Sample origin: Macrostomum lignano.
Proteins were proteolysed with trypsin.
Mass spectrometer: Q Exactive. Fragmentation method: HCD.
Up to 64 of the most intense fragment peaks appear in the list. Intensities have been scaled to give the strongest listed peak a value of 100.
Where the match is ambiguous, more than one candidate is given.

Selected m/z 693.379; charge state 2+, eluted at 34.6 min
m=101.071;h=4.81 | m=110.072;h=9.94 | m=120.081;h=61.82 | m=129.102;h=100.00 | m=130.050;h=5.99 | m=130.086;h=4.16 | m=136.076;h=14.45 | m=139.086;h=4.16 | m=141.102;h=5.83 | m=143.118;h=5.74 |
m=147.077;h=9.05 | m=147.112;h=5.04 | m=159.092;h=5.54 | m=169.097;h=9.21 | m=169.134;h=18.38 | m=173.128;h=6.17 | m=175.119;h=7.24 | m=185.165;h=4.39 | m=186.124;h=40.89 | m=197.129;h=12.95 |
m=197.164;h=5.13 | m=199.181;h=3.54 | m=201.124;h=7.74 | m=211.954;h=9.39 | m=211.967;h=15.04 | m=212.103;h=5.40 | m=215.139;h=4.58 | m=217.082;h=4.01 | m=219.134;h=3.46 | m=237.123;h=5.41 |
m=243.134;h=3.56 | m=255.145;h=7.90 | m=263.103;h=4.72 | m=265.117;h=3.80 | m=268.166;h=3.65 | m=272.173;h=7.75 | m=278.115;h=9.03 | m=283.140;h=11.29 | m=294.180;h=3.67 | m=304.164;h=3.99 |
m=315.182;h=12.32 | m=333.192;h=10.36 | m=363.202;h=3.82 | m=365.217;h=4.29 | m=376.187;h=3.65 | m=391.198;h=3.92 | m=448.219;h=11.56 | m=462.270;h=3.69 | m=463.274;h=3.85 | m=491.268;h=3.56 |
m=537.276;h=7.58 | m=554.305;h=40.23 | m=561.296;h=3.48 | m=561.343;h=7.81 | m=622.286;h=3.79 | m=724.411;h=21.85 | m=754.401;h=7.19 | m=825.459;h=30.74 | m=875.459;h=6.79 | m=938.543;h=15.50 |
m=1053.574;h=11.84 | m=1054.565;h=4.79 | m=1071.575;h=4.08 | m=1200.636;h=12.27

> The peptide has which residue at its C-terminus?
The residue is arginine (R).

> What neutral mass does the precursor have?
Computed: 1384.743 Da. Method: (m/z − 1.00728) × 2.

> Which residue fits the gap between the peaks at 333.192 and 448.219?
A gap of 115.027 fits aspartate (D), residue mass 115.027.

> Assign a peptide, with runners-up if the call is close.
GKFDLTGIPNAPR
Match confidence: 0.99

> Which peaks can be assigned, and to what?
imm F at 120.081; b_2 at 186.124; y_5 at 554.305; y_8 at 825.459; y_7 at 724.411; y_9 at 938.543; internal LT-H2O at 197.129; b_3-H2O at 315.182; y_11 at 1200.636; y_10 at 1053.574; b_4 at 448.219; internal PNA at 283.140; b_3 at 333.192; b_2-NH3 at 169.097; y_2-NH3 at 255.145; y_2 at 272.173; y_5-NH3 at 537.276; y_1 at 175.119; internal PN at 212.103; internal FD at 263.103; internal LT at 215.139; internal KFD at 391.198; internal FDL at 376.187; internal GIP at 268.166